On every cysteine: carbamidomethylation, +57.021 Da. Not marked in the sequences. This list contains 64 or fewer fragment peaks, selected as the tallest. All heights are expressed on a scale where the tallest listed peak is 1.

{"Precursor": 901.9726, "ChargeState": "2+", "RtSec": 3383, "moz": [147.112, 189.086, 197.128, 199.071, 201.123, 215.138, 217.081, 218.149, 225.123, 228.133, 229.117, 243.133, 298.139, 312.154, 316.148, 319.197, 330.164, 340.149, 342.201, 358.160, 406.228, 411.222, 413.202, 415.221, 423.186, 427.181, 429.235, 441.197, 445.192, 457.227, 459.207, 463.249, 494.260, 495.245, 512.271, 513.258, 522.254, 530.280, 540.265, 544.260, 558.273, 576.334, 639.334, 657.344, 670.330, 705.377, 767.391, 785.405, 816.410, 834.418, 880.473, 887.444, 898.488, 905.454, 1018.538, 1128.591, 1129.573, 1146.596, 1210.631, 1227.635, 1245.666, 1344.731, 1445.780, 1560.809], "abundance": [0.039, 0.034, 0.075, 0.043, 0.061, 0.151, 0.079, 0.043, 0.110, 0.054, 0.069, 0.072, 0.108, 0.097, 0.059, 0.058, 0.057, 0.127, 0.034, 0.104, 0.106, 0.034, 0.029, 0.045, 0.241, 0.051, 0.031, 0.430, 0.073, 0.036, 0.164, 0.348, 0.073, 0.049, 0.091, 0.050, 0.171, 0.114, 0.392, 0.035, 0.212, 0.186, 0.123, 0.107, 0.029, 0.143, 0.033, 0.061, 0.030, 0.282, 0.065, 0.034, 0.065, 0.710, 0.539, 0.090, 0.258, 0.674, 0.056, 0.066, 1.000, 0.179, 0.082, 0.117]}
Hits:
#1 ELDTVVQLAEEIGSTAK - 99%
Calculated mass: 1801.9309 Da; Precursor mass error: -0.2 ppm; Explained intensity: 86%; Neutral mass: 1801.931 Da; Order not fixed by the main ion series: E1-L2
Peak annotations: y_1 (147.112); int ST (189.086); int DT-H2O (199.071); y_2-NH3 (201.123); a_2 (215.138); int DT (217.081); y_2 (218.149); b_2-H2O (225.123); int VQ (228.133); int LD (229.117); b_2 (243.133); int DTV-H2O (298.139); int DTV (316.148); y_3 (319.197); a_3 (330.164); b_3-H2O (340.149); b_3 (358.160); y_4 (406.228); int DTVV (415.221); int LDTV (429.235); b_4-H2O (441.197); b_4 (459.207); y_5 (463.249); a_5 (530.280); b_5-H2O (540.265); b_5 (558.273); y_6 (576.334); b_6-H2O (639.334); b_6 (657.344); y_7 (705.377); b_7-H2O (767.391); b_7 (785.405); y_8-H2O (816.410); y_8 (834.418); b_8-H2O (880.473); y_9-H2O (887.444); b_8 (898.488); y_9 (905.454); y_10 (1018.538); y_11-H2O (1128.591); y_11-NH3 (1129.573); y_11 (1146.596); y_12 (1245.666); y_13 (1344.731); y_14 (1445.780); y_15 (1560.809)

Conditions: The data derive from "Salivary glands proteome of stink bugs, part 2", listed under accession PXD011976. Source species: Nezara viridula. The sample: material: salivary glands; sex and stage: mature female; extract: soluble protein extract, trypsin digest. Peptides were produced with trypsin as the protease. The measurements were made on Q Exactive Plus.